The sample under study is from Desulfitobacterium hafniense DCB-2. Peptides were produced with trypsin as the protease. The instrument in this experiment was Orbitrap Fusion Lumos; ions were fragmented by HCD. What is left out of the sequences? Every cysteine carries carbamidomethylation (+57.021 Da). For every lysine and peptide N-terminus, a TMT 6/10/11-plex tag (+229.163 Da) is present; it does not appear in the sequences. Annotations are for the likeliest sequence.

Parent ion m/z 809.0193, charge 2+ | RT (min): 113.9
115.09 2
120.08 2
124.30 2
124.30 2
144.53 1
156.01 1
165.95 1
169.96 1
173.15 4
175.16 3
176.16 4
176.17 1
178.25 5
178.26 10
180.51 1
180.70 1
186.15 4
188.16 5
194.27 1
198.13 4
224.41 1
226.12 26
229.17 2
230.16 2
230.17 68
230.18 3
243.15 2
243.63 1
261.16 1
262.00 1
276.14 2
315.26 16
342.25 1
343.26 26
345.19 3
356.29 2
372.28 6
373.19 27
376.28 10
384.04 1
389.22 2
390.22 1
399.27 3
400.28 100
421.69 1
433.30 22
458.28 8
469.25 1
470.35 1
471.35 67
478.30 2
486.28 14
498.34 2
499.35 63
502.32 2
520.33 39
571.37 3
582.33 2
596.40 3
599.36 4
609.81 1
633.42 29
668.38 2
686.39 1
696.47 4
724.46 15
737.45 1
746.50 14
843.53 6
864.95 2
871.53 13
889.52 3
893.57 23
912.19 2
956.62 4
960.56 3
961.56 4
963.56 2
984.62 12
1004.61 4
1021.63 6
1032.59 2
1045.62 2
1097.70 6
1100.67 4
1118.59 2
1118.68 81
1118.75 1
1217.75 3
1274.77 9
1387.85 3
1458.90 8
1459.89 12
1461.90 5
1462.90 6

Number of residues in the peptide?
Number of residues: 11.

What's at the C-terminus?
Lysine, written K.

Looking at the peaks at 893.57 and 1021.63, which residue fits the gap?
The two peaks differ by 128.06; this matches glutamine (Q), residue mass 128.06.

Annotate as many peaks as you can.
376.28 y1 +K
433.30 y2 +G
520.33 y3 +S
633.42 y4 +L
746.50 y5 +L
893.57 y6 +F
1021.63 y7 +Q
1118.68 y8 +P
1217.75 y9 +V
1274.77 y10 +G
343.26 b1 +L
400.28 b2 +G
499.35 b3 +V
596.40 b4 +P
724.46 b5 +Q
871.53 b6 +F
984.62 b7 +L
1097.70 b8 +L
502.32 y3-H2O
1004.61 y7-NH3
1100.67 y8-H2O
315.26 a1
372.28 a2
471.35 a3
696.47 a5
843.53 a6
956.62 a7
198.13 internal PQ-CO
226.12 internal PQ
261.16 internal FL
276.14 internal QF
373.19 internal PQF
389.22 internal QFL
486.28 internal PQFL
599.36 internal PQFLL
686.39 internal PQFLLS
120.08 Imm-F
230.17 tag ion

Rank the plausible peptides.
LGVPQFLLSGK [very high]

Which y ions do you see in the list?
y1, y2, y3, y4, y5, y6, y7, y8, y9 and y10.